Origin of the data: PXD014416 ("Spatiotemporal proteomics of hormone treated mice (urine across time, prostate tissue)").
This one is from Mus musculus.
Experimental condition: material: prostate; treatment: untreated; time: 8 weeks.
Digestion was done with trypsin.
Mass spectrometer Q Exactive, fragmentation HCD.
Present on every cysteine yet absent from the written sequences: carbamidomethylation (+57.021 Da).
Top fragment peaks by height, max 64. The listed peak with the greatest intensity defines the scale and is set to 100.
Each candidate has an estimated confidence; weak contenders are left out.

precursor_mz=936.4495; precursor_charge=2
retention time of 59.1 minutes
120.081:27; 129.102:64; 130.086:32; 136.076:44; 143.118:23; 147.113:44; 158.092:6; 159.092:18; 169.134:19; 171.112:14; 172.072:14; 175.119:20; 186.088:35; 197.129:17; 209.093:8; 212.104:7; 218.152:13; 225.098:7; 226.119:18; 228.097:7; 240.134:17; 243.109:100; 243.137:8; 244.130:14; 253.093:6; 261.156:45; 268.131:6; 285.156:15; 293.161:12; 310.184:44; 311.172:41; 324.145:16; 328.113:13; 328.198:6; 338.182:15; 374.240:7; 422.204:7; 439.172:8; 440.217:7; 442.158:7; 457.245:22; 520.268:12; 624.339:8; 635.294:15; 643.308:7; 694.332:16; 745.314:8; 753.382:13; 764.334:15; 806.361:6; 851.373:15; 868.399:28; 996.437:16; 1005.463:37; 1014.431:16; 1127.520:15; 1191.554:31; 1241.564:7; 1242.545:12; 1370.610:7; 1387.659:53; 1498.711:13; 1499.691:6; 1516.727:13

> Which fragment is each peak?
{"147.113": "y(1)", "261.156": "y(2)", "374.240": "y(3)", "624.339": "y(5)", "753.382": "y(6)", "868.399": "y(7)", "1005.463": "y(8)", "1191.554": "y(9)", "1387.659": "y(11)", "694.332": "y(11)++", "1516.727": "y(12)", "186.088": "b(2)", "243.109": "b(3)", "806.361": "b(14)++", "129.102": "y(1)-H2O", "130.086": "y(1)-NH3", "244.130": "y(2)-NH3", "520.268": "y(4)-NH3", "851.373": "y(7)-NH3", "1498.711": "y(12)-H2O", "1499.691": "y(12)-NH3", "225.098": "b(3)-H2O", "338.182": "b(4)-H2O", "158.092": "a(2)", "143.118": "int(GI-CO)", "169.134": "int(PV-CO)", "171.112": "int(GI)", "172.072": "int(NG)", "197.129": "int(PV)", "253.093": "int(HD)", "285.156": "int(NGI)", "324.145": "int(WH)", "439.172": "int(WHD)", "635.294": "int(PVWHD)", "764.334": "int(PVWHDE)", "136.076": "immonium Y", "159.092": "immonium W"}

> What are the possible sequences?
* ANGIEPVWHDESYLNK [0.99]

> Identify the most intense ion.
The ion b(3) gives the peak at m/z 243.109; it corresponds to the first 3 residues (ANG), charge 1+.

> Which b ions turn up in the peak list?
b2, b3 and b14.

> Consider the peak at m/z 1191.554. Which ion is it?
The annotation at m/z 1191.554 is y(9), which stands for the last 9 residues (WHDESYLNK), charge 1+.

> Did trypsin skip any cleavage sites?
Count: 0.